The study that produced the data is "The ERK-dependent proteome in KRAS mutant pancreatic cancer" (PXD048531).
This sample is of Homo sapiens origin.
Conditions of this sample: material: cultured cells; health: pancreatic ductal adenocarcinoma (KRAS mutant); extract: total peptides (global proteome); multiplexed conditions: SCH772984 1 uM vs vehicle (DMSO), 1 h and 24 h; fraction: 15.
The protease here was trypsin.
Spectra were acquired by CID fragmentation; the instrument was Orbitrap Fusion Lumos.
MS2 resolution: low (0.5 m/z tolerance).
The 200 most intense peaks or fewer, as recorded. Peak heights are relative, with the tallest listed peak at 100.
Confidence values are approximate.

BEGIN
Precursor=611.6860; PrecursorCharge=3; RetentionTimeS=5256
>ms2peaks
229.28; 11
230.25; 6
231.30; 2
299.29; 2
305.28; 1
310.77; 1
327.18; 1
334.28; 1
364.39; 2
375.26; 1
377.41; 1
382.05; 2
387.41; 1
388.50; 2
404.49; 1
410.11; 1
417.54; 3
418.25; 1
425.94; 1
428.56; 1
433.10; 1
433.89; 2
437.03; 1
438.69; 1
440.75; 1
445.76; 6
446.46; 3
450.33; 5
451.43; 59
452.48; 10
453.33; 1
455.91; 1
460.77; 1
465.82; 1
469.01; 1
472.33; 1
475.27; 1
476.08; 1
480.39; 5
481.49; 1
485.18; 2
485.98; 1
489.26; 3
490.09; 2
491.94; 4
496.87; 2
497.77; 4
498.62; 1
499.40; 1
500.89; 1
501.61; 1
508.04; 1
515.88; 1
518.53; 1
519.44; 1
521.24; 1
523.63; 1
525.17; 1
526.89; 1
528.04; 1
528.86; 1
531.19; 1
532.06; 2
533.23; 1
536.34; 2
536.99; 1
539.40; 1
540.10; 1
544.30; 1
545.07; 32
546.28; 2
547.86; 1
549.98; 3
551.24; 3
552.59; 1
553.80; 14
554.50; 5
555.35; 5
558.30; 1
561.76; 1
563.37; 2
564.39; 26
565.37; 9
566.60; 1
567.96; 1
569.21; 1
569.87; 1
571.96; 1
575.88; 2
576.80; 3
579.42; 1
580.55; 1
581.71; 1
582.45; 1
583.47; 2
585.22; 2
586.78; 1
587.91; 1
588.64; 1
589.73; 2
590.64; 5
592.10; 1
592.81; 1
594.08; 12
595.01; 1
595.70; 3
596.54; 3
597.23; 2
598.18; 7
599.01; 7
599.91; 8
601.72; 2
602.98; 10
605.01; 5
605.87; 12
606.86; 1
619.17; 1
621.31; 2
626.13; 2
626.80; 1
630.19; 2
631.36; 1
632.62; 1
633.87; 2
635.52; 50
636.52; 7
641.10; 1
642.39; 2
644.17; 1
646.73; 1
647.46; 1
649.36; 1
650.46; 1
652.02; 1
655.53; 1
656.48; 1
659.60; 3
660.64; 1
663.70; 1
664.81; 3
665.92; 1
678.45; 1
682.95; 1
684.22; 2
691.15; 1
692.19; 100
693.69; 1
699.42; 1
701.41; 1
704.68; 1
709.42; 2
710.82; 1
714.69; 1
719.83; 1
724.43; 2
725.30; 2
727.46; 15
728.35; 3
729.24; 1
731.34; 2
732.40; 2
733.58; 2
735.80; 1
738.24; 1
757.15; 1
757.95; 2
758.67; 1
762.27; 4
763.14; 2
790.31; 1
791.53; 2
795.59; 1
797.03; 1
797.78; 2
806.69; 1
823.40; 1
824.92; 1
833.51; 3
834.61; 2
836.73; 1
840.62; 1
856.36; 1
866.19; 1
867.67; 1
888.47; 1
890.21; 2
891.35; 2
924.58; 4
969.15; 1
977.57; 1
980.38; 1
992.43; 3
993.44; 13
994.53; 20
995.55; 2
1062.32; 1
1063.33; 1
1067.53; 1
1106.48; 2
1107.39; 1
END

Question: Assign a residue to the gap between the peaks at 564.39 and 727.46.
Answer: Measured gap 163.07 versus residue mass 163.06: a match to tyrosine (Y).

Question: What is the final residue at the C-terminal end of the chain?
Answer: Residue: lysine (K).

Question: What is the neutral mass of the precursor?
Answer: The expression (m/z − 1.00728) × 3 evaluates to 1832.036 Da.

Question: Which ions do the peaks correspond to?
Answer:
* 445.76 = b6^2
* 451.43 = y1
* 452.48 = y1 isotope
* 545.07 = b8-H2O^2
* 553.80 = b8^2
* 564.39 = y2
* 565.37 = y2 isotope
* 605.87 = parent-H2O^3
* 621.31 = a3
* 635.52 = b9^2
* 692.19 = b10^2
* 727.46 = y3
* 728.35 = y3 isotope
* 833.51 = b5

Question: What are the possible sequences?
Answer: (tmtpro)-C(cam)ALLAGSEYLK(tmtpro)
How sure: near certain, 99%

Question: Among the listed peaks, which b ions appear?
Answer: b5, b6, b8, b9 and b10.

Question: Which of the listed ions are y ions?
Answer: y1, y2 and y3.

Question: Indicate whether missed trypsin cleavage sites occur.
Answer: None present.

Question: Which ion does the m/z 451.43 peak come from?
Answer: What appears at m/z 451.43 is y1, namely the last residue (K), charge 1+.